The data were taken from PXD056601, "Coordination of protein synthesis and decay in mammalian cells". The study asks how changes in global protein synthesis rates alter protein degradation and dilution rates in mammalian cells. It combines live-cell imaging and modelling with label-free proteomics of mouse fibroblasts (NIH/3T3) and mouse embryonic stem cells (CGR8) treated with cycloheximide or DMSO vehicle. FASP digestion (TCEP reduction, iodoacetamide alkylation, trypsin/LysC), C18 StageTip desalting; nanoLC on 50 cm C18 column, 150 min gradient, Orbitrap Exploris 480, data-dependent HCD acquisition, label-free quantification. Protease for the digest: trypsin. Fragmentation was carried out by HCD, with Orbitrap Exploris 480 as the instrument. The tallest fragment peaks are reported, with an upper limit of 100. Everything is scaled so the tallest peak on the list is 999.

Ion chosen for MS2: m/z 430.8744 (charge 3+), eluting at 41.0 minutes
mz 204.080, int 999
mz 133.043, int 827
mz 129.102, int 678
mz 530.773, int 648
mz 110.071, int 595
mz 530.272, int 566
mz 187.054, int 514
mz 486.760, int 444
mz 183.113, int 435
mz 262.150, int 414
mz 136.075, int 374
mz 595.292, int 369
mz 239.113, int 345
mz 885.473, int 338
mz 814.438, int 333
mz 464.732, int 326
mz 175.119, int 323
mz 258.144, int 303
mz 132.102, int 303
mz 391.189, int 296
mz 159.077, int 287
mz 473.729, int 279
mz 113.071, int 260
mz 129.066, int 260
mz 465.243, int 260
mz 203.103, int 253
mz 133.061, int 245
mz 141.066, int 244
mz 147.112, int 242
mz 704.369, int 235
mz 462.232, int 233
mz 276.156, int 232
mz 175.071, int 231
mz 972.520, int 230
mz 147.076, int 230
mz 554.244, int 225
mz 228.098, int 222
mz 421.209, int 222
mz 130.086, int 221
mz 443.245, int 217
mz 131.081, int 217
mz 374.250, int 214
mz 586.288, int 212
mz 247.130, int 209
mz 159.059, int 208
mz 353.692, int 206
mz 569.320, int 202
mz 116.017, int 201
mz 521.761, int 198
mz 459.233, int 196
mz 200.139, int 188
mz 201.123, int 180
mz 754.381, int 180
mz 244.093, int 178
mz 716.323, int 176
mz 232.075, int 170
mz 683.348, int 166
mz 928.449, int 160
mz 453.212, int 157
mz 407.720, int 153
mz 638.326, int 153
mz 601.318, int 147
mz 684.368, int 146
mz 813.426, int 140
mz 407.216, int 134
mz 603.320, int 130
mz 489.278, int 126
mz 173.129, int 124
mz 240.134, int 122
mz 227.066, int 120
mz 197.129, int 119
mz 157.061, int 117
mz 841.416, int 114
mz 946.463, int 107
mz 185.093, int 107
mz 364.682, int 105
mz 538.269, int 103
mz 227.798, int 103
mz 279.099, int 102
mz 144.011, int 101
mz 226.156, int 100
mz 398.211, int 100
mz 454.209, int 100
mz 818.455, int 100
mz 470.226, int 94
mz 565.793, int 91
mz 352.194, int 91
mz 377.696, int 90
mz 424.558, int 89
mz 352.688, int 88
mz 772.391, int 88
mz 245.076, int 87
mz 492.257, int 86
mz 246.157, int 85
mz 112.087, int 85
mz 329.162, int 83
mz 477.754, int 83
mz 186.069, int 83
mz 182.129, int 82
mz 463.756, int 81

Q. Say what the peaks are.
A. y1 = 132.102 | y2 = 247.130 | y5 = 601.318 | y7 = 814.438 | y7^2+ = 407.720 | y8 = 885.473 | y8^2+ = 443.245 | y9 = 972.520 | y9^2+ = 486.760 | y10^2+ = 530.272 | y11^2+ = 565.793 | b2 = 232.075 | y9-H2O^2+ = 477.754 | y10-NH3^2+ = 521.761 | a1 = 133.043 | a2 = 204.080 | PKED internal = 470.226 | imm R-NH3 = 112.087 | y10^2+ isotope = 530.773

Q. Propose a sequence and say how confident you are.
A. C[Carbamidomethyl]ASSAGRPKEDL (almost certain)

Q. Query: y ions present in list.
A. y1, y2, y5, y7, y8, y9, y10 and y11.

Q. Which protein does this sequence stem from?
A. Inactive C-alpha-formylglycine-generating enzyme 2 (Sumf2, Q8BPG6), residues 297 to 308.

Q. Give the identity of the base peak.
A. The peak at m/z 204.080 comes from a2, that is, the first 2 residues (CA), charge 1+, minus CO.